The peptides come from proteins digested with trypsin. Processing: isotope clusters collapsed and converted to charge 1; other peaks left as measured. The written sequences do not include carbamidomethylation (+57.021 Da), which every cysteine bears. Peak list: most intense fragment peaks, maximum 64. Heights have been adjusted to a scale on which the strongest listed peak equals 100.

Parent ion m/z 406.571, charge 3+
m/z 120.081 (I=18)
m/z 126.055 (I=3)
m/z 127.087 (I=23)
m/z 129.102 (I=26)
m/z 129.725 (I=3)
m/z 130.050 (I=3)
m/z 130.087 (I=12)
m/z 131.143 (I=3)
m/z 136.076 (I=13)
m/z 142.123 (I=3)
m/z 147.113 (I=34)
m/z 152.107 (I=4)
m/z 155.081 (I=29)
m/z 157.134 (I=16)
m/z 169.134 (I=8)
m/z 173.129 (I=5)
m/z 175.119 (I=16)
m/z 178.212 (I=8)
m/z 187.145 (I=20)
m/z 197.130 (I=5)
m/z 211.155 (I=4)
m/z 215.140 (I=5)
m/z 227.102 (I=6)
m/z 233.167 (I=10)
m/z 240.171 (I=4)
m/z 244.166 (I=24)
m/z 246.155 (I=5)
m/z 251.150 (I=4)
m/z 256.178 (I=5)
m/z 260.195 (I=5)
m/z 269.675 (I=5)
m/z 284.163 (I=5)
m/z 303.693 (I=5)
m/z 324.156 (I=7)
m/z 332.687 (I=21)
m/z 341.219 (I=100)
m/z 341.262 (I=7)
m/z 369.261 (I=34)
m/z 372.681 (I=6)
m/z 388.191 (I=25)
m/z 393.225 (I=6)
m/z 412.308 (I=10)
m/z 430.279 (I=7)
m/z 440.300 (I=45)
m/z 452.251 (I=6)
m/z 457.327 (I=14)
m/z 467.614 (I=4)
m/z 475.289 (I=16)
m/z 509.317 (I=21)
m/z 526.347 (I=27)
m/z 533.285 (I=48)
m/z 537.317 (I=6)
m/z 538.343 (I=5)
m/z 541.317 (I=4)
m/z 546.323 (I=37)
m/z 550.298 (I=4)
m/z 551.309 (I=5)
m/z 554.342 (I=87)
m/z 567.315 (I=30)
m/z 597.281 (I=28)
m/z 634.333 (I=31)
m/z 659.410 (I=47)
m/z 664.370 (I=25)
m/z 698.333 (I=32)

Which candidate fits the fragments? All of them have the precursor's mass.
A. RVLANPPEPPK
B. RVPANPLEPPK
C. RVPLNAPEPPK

Option A.

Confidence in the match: 0.99
Fragment annotation: 120.081 [b(2)-NH3++] | 129.102 [y(1)-H2O] | 130.087 [y(1)-NH3] | 147.113 [y(1)] | 227.102 [int(PE)] | 244.166 [y(2)] | 256.178 [b(2)] | 284.163 [y(5)++] | 324.156 [int(PPE)] | 332.687 [y(6)++] | 341.219 [y(3)] | 369.261 [b(3)] | 440.300 [b(4)] | 452.251 [y(4)-H2O] | 526.347 [a(5)] | 537.317 [b(5)-NH3] | 554.342 [b(5)] | 567.315 [y(5)] | 664.370 [y(6)]